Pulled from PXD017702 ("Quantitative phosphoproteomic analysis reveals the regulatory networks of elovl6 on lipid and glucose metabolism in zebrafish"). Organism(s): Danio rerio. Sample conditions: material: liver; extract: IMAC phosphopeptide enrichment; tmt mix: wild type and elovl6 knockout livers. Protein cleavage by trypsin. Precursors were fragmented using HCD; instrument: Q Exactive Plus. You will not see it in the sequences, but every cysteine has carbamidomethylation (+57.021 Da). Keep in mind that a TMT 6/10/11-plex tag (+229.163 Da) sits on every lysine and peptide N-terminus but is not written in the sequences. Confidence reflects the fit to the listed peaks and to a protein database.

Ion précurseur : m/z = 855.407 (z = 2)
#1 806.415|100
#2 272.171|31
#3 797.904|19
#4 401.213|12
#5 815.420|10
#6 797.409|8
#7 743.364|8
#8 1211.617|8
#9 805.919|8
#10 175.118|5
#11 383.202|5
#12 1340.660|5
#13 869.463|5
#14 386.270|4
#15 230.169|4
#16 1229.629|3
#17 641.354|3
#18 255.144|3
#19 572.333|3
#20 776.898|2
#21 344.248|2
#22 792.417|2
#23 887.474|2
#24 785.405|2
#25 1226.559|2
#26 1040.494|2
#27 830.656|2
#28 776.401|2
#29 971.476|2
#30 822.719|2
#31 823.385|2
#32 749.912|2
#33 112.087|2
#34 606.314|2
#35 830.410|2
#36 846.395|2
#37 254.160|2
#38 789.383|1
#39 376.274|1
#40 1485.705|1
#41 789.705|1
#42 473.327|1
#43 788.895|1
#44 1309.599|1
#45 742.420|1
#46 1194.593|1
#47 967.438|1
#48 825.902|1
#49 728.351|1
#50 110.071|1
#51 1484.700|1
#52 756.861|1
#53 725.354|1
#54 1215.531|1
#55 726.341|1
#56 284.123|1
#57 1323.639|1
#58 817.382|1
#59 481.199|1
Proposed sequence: RGES(ph)LDNLDEPR - very high, 99%
Calculated mass: 1708.7984 Da
Protein's organism: Danio rerio
Residues the ladder does not order: G2-E3, L5-D6, N7-D9
Labelled peaks:
mz,ion
175.12,y1
272.17,y2
401.21,y3
743.36,y6
971.48,y8
386.27,b1
572.33,b3
967.44,b6
1309.60,b9
254.16,y2-H2O
255.14,y2-NH3
383.20,y3-H2O
725.35,y6-H2O
726.34,y6-NH3
1040.49,y9-H3PO4
1226.56,y11-H3PO4
641.35,b4-H3PO4
869.46,b6-H3PO4
1211.62,b9-H3PO4
606.31,b9-H3PO4(2+)
1340.66,b10-H3PO4
806.42,p-H3PO4(2+)
846.40,p-H2O(2+)
112.09,imm(R-NH3)
230.17,intact tag